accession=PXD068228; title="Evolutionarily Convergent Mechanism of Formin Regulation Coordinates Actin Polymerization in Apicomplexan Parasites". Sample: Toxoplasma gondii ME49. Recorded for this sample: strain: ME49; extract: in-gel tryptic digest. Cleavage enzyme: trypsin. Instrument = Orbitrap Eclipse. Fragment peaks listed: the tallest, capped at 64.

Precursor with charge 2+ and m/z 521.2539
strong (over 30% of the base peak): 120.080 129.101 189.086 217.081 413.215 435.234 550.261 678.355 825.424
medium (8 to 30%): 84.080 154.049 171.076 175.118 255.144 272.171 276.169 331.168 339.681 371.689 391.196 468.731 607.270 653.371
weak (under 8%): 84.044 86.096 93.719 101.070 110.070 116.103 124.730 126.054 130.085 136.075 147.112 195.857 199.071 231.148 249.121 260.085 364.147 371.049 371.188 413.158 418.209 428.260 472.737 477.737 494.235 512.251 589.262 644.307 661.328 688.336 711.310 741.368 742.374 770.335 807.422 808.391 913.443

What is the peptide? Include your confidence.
{"SEFKDYPR": "very high"}

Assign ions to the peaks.
84.04 -> immonium E-H2O | 84.08 -> immonium K-NH3 | 120.08 -> immonium F | 136.08 -> immonium Y | 175.12 -> y1 | 189.09 -> a2 | 199.07 -> b2-H2O | 217.08 -> b2 | 255.14 -> y2-NH3 | 272.17 -> y2 | 276.17 -> internal-FK | 331.17 -> y5-NH3++ | 339.68 -> y5++ | 364.15 -> b3 | 391.20 -> internal-FKD | 413.22 -> y6++ | 418.21 -> y3-NH3 | 435.23 -> y3 | 468.73 -> y7-H2O++ | 477.74 -> y7++ | 512.25 -> p-H2O++ | 550.26 -> y4 | 589.26 -> b5-H2O | 607.27 -> b5 | 661.33 -> y5-NH3 | 678.36 -> y5 | 770.34 -> b6 | 808.39 -> y6-NH3 | 825.42 -> y6

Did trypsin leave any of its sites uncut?
1 left uncut: after K4.